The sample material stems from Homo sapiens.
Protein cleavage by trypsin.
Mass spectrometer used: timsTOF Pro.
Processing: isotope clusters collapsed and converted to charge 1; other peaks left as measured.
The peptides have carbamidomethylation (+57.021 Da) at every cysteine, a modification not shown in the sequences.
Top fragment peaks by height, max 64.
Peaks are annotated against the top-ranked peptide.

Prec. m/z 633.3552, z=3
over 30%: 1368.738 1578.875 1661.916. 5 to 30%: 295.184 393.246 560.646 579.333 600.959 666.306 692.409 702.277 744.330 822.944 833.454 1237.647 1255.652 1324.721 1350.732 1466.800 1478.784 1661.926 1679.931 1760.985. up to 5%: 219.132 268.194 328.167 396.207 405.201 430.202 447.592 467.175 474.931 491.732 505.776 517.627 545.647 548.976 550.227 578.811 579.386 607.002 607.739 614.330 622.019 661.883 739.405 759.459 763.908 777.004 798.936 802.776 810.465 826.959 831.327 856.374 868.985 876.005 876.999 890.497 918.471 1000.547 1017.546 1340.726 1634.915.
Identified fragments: 1661.916 = b16-H2O, 1368.738 = b13, 1578.875 = b15, 1350.732 = b13-H2O, 1679.931 = b16, 1237.647 = b12-H2O, 1255.652 = b12, 692.409 = b7, 1760.985 = b17-H2O, 219.132 = y2, 1017.546 = b10
Candidates: {"ALGTHVIHSTHTLPLTVT": "low"}